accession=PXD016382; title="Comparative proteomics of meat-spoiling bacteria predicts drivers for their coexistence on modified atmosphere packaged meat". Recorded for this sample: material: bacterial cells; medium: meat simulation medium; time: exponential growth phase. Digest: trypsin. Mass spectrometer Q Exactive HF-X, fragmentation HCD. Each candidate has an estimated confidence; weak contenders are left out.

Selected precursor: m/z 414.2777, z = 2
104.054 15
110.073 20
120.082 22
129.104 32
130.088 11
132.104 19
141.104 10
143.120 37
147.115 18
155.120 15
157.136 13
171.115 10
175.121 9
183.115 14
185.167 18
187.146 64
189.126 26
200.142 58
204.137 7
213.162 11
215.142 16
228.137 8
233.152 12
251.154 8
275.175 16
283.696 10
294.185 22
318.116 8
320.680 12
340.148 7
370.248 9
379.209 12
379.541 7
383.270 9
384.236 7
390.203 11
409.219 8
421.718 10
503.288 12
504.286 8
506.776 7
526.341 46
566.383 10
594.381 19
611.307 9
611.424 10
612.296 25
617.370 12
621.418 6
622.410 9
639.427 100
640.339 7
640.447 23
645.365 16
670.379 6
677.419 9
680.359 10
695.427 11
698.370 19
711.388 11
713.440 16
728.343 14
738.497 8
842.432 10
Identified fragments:
y2 +VA: 189.13
b3 +KQL: 370.25
b5 +GV: 526.34
b6 +L: 639.43
b7 +V: 738.50
y2-H2O: 171.12
y4-H2O: 383.27
b6-H2O: 621.42
Top candidate: KQLGVLVA, high, 95%
PTMs: none
Formula: C38H70N10O10
Theoretical neutral mass: 826.5276 Da
Mass error: +15.9 ppm
Explained intensity: 20%
Bond coverage: 4 of 7
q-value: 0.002
From protein: MFS transporter (KIJ07_04690, A0ABS7V2V4)
Location: 27-34
Protein's organism: Leuconostoc gelidum
Neutral mass: 826.541 Da
Specificity: one end was not made by the enzyme
Stretches of unproven order: K1-L3, G4-V5